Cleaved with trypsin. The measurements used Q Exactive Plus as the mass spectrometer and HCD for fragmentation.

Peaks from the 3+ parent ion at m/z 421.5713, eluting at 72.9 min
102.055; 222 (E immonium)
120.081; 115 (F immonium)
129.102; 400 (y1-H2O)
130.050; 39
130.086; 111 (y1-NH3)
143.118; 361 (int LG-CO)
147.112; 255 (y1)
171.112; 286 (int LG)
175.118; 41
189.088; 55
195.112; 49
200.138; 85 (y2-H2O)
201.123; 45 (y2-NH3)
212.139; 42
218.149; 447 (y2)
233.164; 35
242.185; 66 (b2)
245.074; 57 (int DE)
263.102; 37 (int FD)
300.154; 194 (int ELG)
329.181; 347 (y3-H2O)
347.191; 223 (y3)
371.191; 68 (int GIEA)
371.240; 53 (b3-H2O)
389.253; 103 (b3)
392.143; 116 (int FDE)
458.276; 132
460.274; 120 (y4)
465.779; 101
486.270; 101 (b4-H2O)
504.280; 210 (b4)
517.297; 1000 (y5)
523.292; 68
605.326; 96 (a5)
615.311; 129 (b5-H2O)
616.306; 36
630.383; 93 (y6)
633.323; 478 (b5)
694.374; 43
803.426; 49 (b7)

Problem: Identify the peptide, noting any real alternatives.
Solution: KLFDELGIEAK
ID confidence: near certain, 99%
Not ruled out: none in contention

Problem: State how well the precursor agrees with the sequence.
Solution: Error +0.2 ppm vs. calculated m/z 421.5712.

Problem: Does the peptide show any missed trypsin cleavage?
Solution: Yes; the enzyme missed 1, after K1.